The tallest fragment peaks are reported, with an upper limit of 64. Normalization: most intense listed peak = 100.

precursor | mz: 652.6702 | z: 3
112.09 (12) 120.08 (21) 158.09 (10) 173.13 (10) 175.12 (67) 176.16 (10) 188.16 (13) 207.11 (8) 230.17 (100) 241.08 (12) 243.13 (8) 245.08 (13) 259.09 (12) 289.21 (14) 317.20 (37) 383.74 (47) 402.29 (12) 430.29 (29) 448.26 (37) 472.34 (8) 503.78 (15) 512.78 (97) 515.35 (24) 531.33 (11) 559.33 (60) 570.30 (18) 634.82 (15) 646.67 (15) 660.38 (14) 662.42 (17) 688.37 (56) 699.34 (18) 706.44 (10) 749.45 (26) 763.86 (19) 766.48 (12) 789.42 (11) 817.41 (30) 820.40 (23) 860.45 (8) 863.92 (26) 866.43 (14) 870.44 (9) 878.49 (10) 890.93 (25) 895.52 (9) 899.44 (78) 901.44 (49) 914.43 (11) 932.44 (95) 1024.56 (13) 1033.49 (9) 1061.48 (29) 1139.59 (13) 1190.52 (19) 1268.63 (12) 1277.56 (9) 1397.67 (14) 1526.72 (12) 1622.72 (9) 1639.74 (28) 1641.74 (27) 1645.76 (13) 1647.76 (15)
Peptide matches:
1. (+229.16)-SLEEEDEESFK(+229.16)R (confidence 99%)
Modifications: a TMT 6/10/11-plex tag on the N-terminus and a TMT 6/10/11-plex tag on K11 | Calculated monoisotopic mass: 1954.9889 Da | Precursor mass error: -0.1 ppm | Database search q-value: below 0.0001 | Protein match: Large ribosomal subunit protein uL18 (RpL5, Q9W5R8) | Protein positions: 210-221 | Precursor neutral mass: 1954.989 Da | Order not fixed by the main ion series: F10-K11
Peaks accounted for: 112.09 R-NH3 immonium; 120.08 F immonium; 158.09 y1-NH3; 175.12 y1; 230.17 whole tag; 241.08 int(EE-H2O); 243.13 int(LE); 245.08 int(ED); 259.09 int(EE); 289.21 a1; 317.20 b1; 383.74 y4++; 402.29 a2; 430.29 b2; 448.26 y5++; 503.78 y6-H2O++; 512.78 y6++; 515.35 y2-NH3; 531.33 a3; 559.33 b3; 570.30 y7++; 634.82 y8++; 646.67 precursor-H2O+++; 660.38 a4; 662.42 y3-NH3; 688.37 b4; 699.34 y9++; 749.45 y4-NH3; 763.86 y10++; 766.48 y4; 789.42 a5; 817.41 b5; 820.40 y11++; 878.49 y5-NH3; 895.52 y5; 914.43 b6-H2O; 932.44 b6; 1024.56 y6; 1033.49 a7; 1061.48 b7; 1139.59 y7; 1190.52 b8; 1268.63 y8; 1277.56 b9; 1397.67 y9; 1526.72 y10

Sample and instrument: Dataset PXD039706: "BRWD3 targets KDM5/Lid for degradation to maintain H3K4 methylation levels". Derived from Drosophila melanogaster. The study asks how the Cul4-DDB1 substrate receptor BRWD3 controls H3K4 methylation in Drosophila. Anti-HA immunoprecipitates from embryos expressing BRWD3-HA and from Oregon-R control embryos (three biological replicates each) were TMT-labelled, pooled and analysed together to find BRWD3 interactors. The sample: material: embryos; time: 18-24 h after egg laying; extract: anti-HA immunoprecipitation; mixed conditions: BRWD3-HA IP and Oregon-R control IP, 3 replicates each. The protein sample was treated with trypsin for digestion. The spectra come from Orbitrap Fusion, and fragmentation was by HCD.